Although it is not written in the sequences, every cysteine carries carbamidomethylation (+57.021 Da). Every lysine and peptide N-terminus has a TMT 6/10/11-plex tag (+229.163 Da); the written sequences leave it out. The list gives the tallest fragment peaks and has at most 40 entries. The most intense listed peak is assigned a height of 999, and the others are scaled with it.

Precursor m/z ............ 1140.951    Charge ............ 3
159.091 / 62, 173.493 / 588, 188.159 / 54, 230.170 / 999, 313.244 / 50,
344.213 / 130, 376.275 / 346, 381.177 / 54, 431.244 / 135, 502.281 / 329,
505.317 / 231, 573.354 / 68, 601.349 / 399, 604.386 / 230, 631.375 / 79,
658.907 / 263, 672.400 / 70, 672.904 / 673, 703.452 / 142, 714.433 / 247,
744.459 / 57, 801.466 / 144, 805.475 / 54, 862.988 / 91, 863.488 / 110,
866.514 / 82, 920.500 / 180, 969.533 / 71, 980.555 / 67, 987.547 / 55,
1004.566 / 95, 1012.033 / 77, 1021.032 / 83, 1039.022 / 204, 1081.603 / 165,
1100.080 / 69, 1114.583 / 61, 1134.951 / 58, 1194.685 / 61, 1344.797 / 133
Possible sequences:
* NSAVISWKPPADDGGSWITNYVVEK: 99%
Elemental formula: C148[13C]12H245N34[15N]3O45
Monoisotopic mass: 3419.8334 Da
Share of listed intensity explained: 82%
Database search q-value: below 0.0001
Order not fixed by the main ion series: P9-A11, G14-S16
Annotation: y1 +K 376.275, y2 +E 505.317, y3 +V 604.386, y4 +V 703.452, y5 +Y 866.514, y6 +N 980.555, y7 +T 1081.603, y8 +I 1194.685, y17^2 1039.022, b1 +N 344.213, b2 +S 431.244, b3 +A 502.281, b4 +V 601.349, b5 +I 714.433, b6 +S 801.466, b7 +W 987.547, b8 +K 1344.797, b8^2 672.904, b11^2 +PPA 805.475, b12^2 +D 862.988, b13^2 +D 920.500, b16^2 +GGS 1021.032, b7-H2O 969.533, b16-H2O^2 1012.033, a4 573.354, p-H2O^3 1134.951, internal PPAD 381.177, internal SWK 631.375, internal ISWK 744.459, immonium W 159.091, tag ion 230.170, b12^2+i 863.488

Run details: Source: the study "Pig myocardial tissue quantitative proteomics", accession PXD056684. Organism: Sus scrofa domesticus. The sample: strain: Large White; material: myocardial tissue. The sample was digested using trypsin. Peptides were fragmented with HCD and the spectra were recorded on Orbitrap Fusion.